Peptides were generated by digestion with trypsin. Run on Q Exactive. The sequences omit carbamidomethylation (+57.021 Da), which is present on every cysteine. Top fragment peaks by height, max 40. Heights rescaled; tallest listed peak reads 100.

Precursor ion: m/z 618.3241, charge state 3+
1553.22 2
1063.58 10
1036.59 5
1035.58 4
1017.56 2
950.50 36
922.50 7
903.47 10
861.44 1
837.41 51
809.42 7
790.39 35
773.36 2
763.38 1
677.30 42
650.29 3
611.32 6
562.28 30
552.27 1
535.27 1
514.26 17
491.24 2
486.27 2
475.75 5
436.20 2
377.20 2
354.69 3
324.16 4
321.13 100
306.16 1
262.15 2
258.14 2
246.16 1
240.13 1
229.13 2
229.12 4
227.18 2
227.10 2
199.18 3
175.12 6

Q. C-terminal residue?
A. Arginine, R.

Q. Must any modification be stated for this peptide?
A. No reportable modification.

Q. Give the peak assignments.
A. 175.12: y1+ | 246.16: y2+ | 377.20: y3+ | 491.24: y4+ | 562.28: y5+ | 677.30: y6+ | 790.39: y7+ | 903.47: y8+ | 514.26: b4+ | 611.32: b5+ | 306.16: b5++ | 354.69: b6++ | 837.41: b7+ | 950.50: b8+ | 475.75: b8++ | 1063.58: b9+ | 229.13: y2-NH3+ | 773.36: y7-NH3+ | 486.27: a4+ | 809.42: a7+ | 922.50: a8+ | 1035.58: a9+ | 199.18: internal-LI-CO | 227.10: internal-EP | 227.18: internal-LI | 229.12: internal-LD | 324.16: internal-EPP | 1036.59: a9+ isotope

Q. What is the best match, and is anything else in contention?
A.
1. DRLEPPELILDANMAR: 99%